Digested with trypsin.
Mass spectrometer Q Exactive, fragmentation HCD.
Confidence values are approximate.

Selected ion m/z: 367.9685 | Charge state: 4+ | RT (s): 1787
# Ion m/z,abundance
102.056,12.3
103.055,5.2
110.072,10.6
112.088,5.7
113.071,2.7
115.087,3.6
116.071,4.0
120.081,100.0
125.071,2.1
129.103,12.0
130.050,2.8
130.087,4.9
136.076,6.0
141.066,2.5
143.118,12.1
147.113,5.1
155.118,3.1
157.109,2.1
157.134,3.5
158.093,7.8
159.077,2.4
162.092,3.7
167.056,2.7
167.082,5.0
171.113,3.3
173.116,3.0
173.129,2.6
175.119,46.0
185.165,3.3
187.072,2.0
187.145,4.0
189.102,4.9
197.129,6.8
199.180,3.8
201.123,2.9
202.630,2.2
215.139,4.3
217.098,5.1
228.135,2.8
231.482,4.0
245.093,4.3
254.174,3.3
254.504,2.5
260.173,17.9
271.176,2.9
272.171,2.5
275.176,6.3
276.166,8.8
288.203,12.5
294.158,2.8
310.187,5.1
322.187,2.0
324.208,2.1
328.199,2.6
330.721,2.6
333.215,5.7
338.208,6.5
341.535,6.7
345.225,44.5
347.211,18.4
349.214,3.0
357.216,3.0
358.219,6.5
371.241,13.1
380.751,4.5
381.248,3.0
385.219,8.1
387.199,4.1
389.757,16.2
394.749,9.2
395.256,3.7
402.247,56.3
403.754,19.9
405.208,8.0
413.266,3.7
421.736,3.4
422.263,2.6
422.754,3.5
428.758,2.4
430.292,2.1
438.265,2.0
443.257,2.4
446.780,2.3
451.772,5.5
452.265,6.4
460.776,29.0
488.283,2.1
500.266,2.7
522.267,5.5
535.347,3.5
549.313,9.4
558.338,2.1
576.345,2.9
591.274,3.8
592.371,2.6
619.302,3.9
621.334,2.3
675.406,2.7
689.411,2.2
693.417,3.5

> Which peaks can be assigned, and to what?
y1 +R 175.119; y2 +I 288.203; y3 +G 345.225; y3(2+) 173.116; y4 +G 402.247; y5 +F 549.313; b3 +RKH 422.263; b4 +L 535.347; b5 +G 592.371; b6 +T 693.417; b6(2+) 347.211; b7(2+) +L 403.754; b8(2+) +N 460.776; y1-H2O 157.109; y1-NH3 158.093; y2-NH3 271.176; y3-NH3 328.199; y4-NH3 385.219; b3-H2O(2+) 202.630; b6-H2O 675.406; b6-H2O(2+) 338.208; b7-H2O(2+) 394.749; b8-H2O(2+) 451.772; b8-NH3(2+) 452.265; GT-H2O internal 141.066; LG-CO internal 143.118; GT internal 159.077; LG internal 171.113; TL-CO internal 187.145; TL-H2O internal 197.129; TL internal 215.139; LN internal 228.135; immonium H 110.072; immonium R-NH3 112.088; immonium F 120.081

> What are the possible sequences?
RKHLGTLNFGGIR
How sure: 99%

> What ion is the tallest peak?
At m/z 120.081 the ion is immonium F, which denotes the immonium ion of phenylalanine.

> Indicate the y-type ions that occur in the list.
y1, y2, y3, y4 and y5.

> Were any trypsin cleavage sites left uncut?
The enzyme failed to cut after R1 and K2, giving a count of 2.

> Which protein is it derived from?
V-type proton ATPase 116 kDa subunit a 1 (ATP6V0A1, Q93050, Homo sapiens), residues 665 to 677.